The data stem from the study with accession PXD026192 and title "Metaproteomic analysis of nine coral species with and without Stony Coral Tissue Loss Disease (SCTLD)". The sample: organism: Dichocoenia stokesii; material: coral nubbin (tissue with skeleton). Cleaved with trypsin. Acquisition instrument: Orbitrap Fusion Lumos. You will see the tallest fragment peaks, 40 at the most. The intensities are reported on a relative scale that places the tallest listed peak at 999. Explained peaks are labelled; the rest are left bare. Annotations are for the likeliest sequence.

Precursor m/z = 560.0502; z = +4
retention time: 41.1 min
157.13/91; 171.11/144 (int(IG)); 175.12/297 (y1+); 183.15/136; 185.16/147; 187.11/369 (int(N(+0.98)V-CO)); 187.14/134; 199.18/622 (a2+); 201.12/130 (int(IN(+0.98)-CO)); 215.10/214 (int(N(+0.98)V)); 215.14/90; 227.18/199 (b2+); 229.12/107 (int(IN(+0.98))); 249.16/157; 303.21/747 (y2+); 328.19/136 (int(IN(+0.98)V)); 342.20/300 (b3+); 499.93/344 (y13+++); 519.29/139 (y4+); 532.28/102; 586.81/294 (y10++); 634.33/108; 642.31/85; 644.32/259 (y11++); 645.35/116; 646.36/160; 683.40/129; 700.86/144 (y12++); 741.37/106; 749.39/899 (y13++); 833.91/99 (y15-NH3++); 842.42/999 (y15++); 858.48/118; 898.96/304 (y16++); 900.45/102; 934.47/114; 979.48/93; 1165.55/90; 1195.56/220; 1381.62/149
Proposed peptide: IIN(+0.98)VIGEPIDERGPVDTDKR, probability 0.98
PTMs: deamidation on N3 | Error: +0.8 ppm | Intensity explained: 73% | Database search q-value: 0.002 | Measured neutral mass: 2236.172 Da